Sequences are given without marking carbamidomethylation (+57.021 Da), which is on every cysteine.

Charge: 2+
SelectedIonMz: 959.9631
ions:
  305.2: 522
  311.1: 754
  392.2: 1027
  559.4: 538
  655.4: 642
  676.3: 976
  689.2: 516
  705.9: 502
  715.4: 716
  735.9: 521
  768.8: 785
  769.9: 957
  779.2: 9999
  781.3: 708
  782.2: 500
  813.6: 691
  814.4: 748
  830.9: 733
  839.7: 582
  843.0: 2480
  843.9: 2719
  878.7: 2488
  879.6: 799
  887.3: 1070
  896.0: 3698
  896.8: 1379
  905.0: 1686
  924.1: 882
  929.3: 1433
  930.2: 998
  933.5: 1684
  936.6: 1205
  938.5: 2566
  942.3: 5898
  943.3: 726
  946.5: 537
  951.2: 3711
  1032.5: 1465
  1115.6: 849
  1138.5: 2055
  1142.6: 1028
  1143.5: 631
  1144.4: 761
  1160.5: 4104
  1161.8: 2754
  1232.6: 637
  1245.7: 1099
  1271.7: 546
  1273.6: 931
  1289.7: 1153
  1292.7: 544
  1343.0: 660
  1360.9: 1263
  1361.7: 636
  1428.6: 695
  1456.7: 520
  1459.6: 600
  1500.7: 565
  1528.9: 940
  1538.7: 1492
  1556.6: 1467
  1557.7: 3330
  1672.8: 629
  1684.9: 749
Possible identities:
1) YAGAPVAEPTTATGFASGTK and a sodium ion in place of a proton (+21.982 Da), position not fixed by the fragments | 0.90
Organism: Serendipita vermifera
Explained peaks: 779.2 = y(16)^2 | 951.2 = precursor-18^2 | 878.7 = y(19)^2 or b(9) | 843.0 = y(18)^2 | 1138.5 = y(12) | 1538.7 = y(16)-18 | 1556.6 = y(16) | 1360.9 = y(14) | 1289.7 = y(13) | 392.2 = y(4) | 769.9 = y(16)-18^2 | 1684.9 = y(18) | 814.4 = y(17)^2 | 781.3 = b(8) | 1361.7 = y(14)+i | 1459.6 = y(15) | 839.7 = y(9) | 1271.7 = y(13)-18 | 559.4 = b(6) | 305.2 = y(3) | 1456.7 = b(15)

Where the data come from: The biological material was derived from Serendipita vermifera MAFF 305830. Sample details: method: 2D LC-MS/MS, LTQ Orbitrap. Digestion protease: trypsin. The fragment scans are low resolution (about ±0.5 m/z).